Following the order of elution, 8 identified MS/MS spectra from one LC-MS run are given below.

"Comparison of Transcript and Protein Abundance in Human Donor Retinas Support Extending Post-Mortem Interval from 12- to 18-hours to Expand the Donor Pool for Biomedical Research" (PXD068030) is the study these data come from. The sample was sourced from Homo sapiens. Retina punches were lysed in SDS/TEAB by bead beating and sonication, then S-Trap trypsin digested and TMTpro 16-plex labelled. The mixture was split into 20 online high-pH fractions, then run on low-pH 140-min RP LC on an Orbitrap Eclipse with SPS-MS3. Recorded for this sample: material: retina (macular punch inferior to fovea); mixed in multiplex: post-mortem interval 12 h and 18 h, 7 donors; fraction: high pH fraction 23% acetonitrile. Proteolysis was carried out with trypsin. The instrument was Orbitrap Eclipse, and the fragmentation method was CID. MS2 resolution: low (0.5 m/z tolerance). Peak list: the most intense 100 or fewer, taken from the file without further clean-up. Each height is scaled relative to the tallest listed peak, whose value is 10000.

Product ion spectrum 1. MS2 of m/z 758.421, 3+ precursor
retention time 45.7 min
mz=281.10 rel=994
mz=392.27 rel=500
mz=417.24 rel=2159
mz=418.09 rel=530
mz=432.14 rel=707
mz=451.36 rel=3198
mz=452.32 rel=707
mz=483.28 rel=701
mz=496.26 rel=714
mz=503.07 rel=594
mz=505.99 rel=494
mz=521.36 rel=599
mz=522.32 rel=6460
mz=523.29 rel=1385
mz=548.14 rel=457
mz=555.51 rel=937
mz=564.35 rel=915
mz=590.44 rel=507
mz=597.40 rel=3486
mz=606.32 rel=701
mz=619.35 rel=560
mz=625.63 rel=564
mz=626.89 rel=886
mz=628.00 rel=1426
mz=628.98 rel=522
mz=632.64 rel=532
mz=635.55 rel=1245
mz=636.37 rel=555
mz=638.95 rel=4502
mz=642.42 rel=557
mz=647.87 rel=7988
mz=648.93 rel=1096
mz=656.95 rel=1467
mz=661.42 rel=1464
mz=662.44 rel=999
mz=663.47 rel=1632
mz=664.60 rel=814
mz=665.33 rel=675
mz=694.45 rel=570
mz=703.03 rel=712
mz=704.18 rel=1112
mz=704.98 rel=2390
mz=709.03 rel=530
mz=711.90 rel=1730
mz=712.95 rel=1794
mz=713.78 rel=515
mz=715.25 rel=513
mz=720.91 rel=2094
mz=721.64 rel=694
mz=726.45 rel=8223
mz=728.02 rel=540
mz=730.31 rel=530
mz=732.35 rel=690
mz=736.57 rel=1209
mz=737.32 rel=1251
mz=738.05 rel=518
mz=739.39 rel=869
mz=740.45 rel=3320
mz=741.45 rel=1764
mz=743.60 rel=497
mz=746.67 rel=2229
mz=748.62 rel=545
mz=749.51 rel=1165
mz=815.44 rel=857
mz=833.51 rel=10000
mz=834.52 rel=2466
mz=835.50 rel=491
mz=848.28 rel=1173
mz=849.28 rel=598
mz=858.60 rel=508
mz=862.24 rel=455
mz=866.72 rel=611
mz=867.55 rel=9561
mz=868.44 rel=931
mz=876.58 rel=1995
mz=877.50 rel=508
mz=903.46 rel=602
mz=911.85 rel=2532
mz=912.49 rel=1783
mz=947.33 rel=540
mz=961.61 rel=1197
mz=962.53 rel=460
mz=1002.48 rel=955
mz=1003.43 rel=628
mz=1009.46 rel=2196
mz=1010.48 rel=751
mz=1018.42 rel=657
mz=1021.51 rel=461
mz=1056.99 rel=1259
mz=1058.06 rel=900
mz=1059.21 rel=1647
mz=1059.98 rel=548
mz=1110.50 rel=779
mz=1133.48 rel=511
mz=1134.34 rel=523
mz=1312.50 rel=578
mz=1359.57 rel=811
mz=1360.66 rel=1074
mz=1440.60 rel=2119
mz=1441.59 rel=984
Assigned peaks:
y1+ +K[+304.2071] 451.36
y2+ +A 522.32
y3+ +I 635.55
y4+ +T 736.57
y5+ +P 833.51
y5++ 417.24
y6+ +Q 961.61
b1+ +[+304.2071]-S 392.27
b2+ +E 521.36
b7+ 1009.46
b8+ +T 1110.50
b9++ +T 606.32
b10+ +T 1312.50
b10++ 656.95
b11+ +Q 1440.60
b11++ 720.91
b14++ +PTI 876.58
b15++ +A 911.85
y5-H2O+ 815.44
b9-H2O++ 597.40
b10-H2O++ 647.87
b11-H2O++ 711.90
b14-H2O++ 867.55
y1+ isotope 452.32
y2+ isotope 523.29
y3+ isotope 636.37
y5+ isotope 834.52
y6+ isotope 962.53
b7+ isotope 1010.48
b11+ isotope 1441.59
Hits:
  [+304.2071]-SESNSSITTTQPTIAK[+304.2071]	99%

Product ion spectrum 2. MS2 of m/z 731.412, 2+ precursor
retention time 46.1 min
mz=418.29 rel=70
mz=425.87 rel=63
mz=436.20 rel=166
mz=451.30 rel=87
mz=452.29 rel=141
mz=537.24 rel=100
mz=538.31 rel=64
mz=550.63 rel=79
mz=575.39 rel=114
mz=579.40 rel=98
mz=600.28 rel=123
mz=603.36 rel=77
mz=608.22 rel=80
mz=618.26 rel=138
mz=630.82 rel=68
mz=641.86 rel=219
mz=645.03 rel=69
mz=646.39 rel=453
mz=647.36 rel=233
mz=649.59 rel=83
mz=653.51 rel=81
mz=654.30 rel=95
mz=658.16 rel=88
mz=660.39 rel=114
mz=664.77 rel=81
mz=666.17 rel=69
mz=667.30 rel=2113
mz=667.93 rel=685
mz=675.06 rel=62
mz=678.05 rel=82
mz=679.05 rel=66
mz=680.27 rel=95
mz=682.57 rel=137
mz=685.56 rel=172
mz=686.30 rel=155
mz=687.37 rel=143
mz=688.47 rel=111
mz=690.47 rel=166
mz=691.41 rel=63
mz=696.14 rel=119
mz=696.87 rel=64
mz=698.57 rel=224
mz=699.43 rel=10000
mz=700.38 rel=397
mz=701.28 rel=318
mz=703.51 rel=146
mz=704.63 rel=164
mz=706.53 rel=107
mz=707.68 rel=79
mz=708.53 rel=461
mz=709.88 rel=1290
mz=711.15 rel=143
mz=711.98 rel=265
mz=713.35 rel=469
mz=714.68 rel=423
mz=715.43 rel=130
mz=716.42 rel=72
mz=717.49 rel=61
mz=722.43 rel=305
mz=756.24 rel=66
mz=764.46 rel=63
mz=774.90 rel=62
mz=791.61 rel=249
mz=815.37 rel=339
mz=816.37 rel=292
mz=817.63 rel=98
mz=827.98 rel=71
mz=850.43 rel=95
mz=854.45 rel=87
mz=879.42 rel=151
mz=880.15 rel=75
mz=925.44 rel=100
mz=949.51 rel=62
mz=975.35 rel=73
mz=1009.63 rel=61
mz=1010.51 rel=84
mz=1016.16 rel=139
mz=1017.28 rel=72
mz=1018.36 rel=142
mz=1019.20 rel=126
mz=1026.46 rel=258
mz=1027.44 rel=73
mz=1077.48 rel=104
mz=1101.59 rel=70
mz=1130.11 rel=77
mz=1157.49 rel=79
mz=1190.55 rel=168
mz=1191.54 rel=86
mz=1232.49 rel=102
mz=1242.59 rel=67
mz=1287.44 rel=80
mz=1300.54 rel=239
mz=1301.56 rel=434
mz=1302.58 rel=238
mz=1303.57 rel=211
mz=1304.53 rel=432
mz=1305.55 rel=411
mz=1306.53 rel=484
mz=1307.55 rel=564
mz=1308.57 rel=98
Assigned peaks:
y9+ 1026.46
y9+ isotope 1027.44
Hits:
  [+304.2071]-MTANQVQIPR	90%

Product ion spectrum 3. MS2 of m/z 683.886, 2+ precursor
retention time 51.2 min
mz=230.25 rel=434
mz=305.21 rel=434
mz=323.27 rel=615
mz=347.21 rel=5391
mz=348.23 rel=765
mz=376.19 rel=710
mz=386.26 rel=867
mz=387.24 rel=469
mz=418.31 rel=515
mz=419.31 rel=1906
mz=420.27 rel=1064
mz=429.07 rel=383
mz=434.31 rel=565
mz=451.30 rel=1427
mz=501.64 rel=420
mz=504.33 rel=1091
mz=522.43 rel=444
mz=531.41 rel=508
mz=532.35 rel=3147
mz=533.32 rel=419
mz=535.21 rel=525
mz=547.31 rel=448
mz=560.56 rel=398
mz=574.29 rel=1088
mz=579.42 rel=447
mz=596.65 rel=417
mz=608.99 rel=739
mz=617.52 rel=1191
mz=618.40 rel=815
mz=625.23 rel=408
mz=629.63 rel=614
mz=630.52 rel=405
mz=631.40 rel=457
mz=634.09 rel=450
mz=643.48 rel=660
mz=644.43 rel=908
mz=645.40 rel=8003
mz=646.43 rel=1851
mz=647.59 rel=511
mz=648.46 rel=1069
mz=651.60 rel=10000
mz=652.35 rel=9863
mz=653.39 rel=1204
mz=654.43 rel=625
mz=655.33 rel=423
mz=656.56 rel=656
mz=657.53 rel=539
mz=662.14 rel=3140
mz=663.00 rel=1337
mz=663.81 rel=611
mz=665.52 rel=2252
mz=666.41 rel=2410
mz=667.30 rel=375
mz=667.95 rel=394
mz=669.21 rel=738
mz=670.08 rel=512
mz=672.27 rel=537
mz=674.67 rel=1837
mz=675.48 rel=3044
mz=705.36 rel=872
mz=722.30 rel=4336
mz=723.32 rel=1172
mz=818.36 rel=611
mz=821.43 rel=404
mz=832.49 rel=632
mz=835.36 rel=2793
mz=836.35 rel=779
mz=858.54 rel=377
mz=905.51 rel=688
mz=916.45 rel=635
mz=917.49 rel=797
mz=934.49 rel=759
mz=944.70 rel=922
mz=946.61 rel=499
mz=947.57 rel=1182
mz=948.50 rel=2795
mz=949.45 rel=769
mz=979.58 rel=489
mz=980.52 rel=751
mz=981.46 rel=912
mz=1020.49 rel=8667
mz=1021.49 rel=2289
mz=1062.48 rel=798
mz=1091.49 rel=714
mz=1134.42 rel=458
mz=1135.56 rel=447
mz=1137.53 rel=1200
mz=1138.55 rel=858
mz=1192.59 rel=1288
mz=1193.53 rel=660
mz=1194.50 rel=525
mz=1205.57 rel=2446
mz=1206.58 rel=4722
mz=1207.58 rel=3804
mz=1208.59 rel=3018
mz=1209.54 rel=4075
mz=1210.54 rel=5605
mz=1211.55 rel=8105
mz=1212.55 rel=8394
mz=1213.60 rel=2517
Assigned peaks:
y3+ +ATR 347.21
y5+ +YD 625.23
y6+ +P 722.30
y7+ +L 835.36
y8+ +I 948.50
b1+ +[+304.2071]-N 419.31
b2+ +I 532.35
b3+ +L 645.40
b5+ +PY 905.51
b6+ +D 1020.49
b7+ +A 1091.49
b8+ +T 1192.59
y6-NH3+ 705.36
y7-NH3+ 818.36
a2+ 504.33
a3+ 617.52
parent-H2O++ 674.67
b2+ isotope 533.32
b3+ isotope 646.43
y6+ isotope 723.32
y7+ isotope 836.35
y8+ isotope 949.45
b6+ isotope 1021.49
b8+ isotope 1193.53
Hits:
  [+304.2071]-NILPYDATR	99%

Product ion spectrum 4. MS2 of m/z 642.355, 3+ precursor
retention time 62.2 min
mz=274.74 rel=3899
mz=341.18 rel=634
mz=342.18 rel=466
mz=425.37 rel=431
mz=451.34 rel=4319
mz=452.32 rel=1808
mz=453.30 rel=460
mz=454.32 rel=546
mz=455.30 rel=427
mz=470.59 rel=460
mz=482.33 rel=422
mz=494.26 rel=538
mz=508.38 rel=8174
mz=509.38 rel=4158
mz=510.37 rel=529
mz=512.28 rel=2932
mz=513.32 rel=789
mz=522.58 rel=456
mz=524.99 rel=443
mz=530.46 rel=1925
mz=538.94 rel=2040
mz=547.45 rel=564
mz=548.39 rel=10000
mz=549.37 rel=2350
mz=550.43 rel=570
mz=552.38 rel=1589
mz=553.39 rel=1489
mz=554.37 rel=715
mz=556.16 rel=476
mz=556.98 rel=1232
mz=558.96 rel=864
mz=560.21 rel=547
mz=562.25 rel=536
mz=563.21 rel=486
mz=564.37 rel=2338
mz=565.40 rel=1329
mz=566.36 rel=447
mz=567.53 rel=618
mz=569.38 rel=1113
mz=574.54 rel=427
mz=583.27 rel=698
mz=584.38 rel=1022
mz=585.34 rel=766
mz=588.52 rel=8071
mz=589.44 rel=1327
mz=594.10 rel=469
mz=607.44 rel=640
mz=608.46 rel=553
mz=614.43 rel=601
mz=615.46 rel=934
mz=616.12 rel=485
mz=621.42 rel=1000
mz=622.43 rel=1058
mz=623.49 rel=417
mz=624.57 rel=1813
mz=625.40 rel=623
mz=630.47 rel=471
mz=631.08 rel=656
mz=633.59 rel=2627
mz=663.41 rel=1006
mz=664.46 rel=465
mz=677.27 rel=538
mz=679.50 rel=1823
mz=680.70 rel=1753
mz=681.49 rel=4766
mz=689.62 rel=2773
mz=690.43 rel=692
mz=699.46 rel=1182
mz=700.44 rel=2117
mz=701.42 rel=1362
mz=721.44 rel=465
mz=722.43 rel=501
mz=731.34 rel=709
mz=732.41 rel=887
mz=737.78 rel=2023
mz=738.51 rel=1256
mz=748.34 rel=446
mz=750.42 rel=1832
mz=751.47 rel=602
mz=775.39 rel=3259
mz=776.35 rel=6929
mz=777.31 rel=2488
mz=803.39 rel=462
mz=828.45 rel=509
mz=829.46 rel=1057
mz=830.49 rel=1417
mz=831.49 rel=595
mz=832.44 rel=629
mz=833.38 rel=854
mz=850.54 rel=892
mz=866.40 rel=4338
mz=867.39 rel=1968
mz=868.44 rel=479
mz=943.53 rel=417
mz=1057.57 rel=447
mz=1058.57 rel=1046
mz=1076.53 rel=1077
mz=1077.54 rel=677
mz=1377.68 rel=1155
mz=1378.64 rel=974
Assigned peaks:
y1+ +K[+304.2071] 451.34
y2+ +L 564.37
y3+ +D 679.50
y8+ 1076.53
y8++ 538.94
y11+ +SDV 1377.68
y11++ 689.62
b2+ +[+304.2071]-EN 548.39
b2++ 274.74
b11++ 681.49
y2-NH3+ 547.45
y5-H2O+ 829.46
y5-NH3+ 830.49
b5-NH3+ 832.44
a3+ 607.44
a4+ 722.43
y9++ or b9++ 588.52
b4-H2O+ or y4-H2O+ 732.41
b4+ or y4+ 750.42
y1+ isotope 452.32
b2+ isotope 549.37
y8+ isotope 1077.54
y11+ isotope 1378.64
Hits:
  [+304.2071]-ENSDVSAAPADLK[+304.2071]	99%

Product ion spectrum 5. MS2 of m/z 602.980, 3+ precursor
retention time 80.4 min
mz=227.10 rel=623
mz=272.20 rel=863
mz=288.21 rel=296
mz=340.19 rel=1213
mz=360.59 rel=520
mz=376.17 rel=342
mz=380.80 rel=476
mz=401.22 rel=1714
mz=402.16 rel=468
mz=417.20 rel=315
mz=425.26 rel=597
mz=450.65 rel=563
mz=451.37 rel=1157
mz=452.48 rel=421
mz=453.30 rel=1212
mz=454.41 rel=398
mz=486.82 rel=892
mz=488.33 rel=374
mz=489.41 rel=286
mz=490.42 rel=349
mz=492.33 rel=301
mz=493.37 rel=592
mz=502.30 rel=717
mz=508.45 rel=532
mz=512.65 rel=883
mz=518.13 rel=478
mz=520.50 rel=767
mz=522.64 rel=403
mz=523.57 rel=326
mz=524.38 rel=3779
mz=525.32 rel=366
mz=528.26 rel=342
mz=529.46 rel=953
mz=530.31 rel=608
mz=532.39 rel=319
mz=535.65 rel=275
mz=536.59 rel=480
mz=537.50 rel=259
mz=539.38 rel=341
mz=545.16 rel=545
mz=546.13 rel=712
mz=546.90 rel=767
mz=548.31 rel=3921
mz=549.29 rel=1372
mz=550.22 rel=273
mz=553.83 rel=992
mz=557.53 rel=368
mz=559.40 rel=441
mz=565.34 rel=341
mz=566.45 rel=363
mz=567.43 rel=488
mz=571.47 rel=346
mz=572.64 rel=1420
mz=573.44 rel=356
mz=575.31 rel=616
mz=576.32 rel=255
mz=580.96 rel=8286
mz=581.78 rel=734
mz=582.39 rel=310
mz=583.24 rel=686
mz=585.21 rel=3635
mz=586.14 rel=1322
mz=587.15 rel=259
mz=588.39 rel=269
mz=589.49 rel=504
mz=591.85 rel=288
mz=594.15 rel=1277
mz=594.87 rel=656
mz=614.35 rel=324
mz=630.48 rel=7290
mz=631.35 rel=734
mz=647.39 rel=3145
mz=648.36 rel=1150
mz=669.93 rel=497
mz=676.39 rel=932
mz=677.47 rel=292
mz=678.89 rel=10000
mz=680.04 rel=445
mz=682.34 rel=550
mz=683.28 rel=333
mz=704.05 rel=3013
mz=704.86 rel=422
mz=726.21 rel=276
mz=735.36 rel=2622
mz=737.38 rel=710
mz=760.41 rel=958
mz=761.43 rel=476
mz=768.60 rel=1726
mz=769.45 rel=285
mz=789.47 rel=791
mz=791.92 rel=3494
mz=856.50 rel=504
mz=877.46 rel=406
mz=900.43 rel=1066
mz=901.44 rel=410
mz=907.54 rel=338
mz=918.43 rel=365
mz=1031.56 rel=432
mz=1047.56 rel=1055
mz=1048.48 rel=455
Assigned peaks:
y2+ +PR 272.20
y3+ +E 401.22
y4+ +F 548.31
y5+ +V 647.39
y6+ +I 760.41
y7+ +F 907.54
b4+ 737.38
b5+ +Y 900.43
b6+ +F 1047.56
b6++ 524.38
b7++ +I 580.96
b8++ +V 630.48
b9++ +F 704.05
b10++ +E 768.60
y3+ isotope 402.16
y4+ isotope 549.29
y5+ isotope 648.36
y6+ isotope 761.43
b5+ isotope 901.44
b6+ isotope 1048.48
Hits:
  [+304.2071]-DSTEYFIVFEPR	99%

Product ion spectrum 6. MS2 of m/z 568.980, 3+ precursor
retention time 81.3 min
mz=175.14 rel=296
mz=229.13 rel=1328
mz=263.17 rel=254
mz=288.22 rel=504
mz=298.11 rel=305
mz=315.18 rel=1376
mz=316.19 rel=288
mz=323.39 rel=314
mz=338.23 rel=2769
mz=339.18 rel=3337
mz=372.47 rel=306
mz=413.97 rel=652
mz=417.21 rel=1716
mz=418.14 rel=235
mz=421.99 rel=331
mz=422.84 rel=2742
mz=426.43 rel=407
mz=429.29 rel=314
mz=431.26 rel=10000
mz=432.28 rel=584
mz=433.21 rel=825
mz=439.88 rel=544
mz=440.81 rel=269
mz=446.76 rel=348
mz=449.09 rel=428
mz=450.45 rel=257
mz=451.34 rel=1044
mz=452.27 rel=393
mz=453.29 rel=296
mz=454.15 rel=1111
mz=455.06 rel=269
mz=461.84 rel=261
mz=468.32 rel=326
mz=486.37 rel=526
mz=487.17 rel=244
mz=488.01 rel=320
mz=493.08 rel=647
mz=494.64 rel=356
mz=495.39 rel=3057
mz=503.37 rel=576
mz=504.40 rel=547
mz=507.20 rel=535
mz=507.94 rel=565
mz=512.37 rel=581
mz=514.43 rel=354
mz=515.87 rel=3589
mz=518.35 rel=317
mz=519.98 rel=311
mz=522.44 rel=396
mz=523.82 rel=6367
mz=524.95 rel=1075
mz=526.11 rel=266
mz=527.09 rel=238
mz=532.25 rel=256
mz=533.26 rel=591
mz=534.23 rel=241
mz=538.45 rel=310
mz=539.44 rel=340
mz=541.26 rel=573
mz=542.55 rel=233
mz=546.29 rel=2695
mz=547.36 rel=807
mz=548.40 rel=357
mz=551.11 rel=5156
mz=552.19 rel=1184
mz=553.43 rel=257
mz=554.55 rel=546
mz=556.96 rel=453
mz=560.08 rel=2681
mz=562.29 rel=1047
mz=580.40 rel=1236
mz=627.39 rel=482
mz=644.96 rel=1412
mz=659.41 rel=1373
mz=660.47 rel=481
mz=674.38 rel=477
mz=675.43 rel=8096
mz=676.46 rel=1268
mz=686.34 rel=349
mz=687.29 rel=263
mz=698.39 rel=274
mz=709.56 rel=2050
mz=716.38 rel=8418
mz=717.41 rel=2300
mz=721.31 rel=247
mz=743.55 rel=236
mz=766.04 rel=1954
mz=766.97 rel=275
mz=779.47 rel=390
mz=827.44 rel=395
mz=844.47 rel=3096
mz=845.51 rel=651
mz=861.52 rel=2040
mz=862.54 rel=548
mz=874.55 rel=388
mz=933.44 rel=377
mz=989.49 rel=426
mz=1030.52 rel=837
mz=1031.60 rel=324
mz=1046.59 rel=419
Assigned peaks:
y1+ +R 175.14
y2+ +L 288.22
y3+ +E 417.21
y4+ +E 546.29
y5+ +L 659.41
y6+ +G 716.38
y7+ +Q 844.47
y7++ 422.84
y8+ +W 1030.52
y8++ 515.87
b1+ +[+304.2071]-Q 433.21
b2+ +E 562.29
b3+ +L 675.43
b3++ 338.23
b4+ +W 861.52
b4++ 431.26
b5+ +Q 989.49
b5++ 495.39
b6+ +G 1046.59
b6++ 523.82
b7++ +L 580.40
b8++ +E 644.96
b9++ +E 709.56
b10++ +L 766.04
y3+ isotope 418.14
y4+ isotope 547.36
y5+ isotope 660.47
b3+ isotope 676.46
y6+ isotope 717.41
y7+ isotope 845.51
b4+ isotope 862.54
y8+ isotope 1031.60
Hits:
  [+304.2071]-QELWQGLEELR	99%

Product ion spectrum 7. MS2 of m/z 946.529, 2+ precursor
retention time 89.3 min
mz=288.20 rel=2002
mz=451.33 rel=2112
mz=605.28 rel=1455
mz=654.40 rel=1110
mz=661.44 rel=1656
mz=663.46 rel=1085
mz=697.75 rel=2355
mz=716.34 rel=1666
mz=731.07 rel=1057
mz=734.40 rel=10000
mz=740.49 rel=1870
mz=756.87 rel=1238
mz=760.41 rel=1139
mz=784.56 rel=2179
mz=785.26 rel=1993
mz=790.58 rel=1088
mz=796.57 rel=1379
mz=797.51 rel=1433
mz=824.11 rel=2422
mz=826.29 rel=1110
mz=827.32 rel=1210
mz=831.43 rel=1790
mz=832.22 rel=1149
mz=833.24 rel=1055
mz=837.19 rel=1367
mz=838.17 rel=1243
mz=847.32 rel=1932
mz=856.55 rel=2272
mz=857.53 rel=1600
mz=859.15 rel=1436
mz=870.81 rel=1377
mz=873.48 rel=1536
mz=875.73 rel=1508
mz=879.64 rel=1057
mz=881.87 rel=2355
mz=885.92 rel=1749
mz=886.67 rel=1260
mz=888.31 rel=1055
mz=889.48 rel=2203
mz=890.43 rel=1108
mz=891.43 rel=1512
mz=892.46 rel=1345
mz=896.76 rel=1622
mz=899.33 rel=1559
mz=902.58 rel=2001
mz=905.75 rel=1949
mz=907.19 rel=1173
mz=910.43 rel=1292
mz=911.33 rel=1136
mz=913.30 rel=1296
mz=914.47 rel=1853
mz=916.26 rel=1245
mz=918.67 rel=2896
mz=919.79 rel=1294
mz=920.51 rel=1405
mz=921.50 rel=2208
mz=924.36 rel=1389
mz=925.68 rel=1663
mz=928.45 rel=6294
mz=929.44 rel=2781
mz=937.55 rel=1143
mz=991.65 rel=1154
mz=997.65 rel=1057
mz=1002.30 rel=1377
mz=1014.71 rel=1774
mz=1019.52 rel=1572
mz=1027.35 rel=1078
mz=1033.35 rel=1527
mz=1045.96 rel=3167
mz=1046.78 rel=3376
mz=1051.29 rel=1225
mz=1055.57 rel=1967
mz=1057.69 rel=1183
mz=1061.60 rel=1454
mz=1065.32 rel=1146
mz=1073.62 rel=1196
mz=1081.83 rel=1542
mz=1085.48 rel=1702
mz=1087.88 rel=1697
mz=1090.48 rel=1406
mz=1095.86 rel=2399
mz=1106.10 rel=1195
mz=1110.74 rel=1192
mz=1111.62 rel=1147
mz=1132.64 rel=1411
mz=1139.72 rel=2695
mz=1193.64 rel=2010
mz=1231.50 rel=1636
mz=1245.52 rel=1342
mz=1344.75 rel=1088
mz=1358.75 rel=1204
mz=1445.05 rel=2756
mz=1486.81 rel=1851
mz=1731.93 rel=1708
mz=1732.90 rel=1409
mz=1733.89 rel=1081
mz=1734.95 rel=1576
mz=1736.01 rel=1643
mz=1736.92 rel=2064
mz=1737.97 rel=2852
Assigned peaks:
y5+ 661.44
y6+ +V 760.41
y10+ 1245.52
y11+ +L 1358.75
y12+ +Q 1486.81
b6+ 1019.52
b7+ +L 1132.64
b8+ +V 1231.50
b9+ +L 1344.75
y7+ or b5-NH3+ 873.48
parent-H2O++ 937.55
Hits:
  [+304.2071]-TQLNEELVLLMER	90%

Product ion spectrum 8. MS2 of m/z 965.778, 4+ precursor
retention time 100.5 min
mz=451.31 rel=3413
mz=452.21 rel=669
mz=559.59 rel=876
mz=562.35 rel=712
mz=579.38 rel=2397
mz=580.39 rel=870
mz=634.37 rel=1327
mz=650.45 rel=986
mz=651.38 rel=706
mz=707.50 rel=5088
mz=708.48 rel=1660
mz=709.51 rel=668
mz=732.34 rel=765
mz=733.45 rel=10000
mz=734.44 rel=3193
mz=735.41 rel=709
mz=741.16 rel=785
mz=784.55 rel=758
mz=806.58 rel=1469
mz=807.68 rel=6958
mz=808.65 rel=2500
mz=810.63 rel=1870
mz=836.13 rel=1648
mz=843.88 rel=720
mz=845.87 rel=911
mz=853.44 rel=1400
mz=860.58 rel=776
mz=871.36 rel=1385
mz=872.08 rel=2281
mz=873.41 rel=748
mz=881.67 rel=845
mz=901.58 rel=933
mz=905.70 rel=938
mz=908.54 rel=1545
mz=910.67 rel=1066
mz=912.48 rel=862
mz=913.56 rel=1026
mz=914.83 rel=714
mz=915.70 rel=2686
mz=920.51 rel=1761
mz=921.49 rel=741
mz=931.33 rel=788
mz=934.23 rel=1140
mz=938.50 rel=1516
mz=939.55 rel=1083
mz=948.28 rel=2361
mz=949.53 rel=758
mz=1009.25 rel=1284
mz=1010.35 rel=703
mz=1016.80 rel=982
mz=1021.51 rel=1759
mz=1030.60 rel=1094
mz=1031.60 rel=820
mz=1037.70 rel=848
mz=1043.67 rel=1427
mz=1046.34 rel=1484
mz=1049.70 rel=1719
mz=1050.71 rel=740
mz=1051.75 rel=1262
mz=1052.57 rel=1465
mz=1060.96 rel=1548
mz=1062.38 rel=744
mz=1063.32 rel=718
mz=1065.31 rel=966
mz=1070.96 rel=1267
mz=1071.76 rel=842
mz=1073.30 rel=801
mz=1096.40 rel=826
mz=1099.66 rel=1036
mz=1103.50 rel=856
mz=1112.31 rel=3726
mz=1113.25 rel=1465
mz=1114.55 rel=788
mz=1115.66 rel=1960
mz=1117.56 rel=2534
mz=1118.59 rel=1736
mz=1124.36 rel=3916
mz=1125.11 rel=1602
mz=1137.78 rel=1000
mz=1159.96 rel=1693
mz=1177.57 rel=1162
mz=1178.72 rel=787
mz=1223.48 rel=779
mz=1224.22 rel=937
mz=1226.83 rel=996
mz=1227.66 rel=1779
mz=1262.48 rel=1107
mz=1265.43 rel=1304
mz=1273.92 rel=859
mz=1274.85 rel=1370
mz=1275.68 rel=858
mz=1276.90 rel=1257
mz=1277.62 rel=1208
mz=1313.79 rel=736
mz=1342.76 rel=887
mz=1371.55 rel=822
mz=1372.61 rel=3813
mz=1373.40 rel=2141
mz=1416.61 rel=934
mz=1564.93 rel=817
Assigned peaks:
y1+ +K[+304.2071] 451.31
y2+ +Q 579.38
y3+ +A 650.45
y4+ +G 707.50
y5+ +V 806.58
y6+ +N 920.51
y7+ +E 1049.70
y8+ +Q 1177.57
y12++ 810.63
y14++ +TV 910.67
y16++ +VI 1016.80
y19++ +GAS 1124.36
y20++ +A 1159.96
y24++ 1372.61
b3+ +[+304.2071]-EEA 634.37
b4+ +V 733.45
b7+ +PEA 1030.60
b8+ +S 1117.56
b10+ +PV 1313.79
b13++ +TQA 807.68
b16++ +GAS 914.83
b18++ +VI 1021.51
y2-NH3+ 562.35
b20-H2O++ 1112.31
y1+ isotope 452.21
y2+ isotope 580.39
y4+ isotope 708.48
b4+ isotope 734.44
y6+ isotope 921.49
y7+ isotope 1050.71
b8+ isotope 1118.59
y8+ isotope 1178.72
Hits:
  [+304.2071]-EEAVPEASPVTQAGASVITVETVIQENVGAQK[+304.2071]	99%